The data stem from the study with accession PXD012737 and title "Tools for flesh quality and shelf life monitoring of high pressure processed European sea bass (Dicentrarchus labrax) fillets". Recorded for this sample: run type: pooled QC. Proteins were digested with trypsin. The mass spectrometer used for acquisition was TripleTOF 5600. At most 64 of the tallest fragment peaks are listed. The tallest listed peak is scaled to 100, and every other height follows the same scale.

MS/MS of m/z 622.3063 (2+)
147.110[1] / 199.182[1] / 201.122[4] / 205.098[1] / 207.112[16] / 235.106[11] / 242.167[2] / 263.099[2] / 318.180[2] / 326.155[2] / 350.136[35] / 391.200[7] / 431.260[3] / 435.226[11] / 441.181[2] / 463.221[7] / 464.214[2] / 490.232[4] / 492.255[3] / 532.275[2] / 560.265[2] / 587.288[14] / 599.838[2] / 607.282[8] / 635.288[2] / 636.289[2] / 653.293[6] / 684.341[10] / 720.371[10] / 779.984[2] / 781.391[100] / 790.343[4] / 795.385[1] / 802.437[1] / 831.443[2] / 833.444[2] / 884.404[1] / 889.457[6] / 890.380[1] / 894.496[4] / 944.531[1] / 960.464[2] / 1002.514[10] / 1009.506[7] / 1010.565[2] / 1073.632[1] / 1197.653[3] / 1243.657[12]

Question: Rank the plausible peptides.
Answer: {"SFDIPPPPMDK": 0.99}

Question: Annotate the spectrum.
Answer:
y1 +K	147.110
y4 +PMD	490.232
y5 +P	587.288
y6 +P	684.341
y7 +P	781.391
y7^2	391.200
y9 +DI	1009.506
b2 +SF	235.106
b3 +D	350.136
b4 +I	463.221
b5 +P	560.265
a2	207.112
a4	435.226
a5	532.275
int. PPM	326.155
int. PPMD	441.181
int. PPPPMD	635.288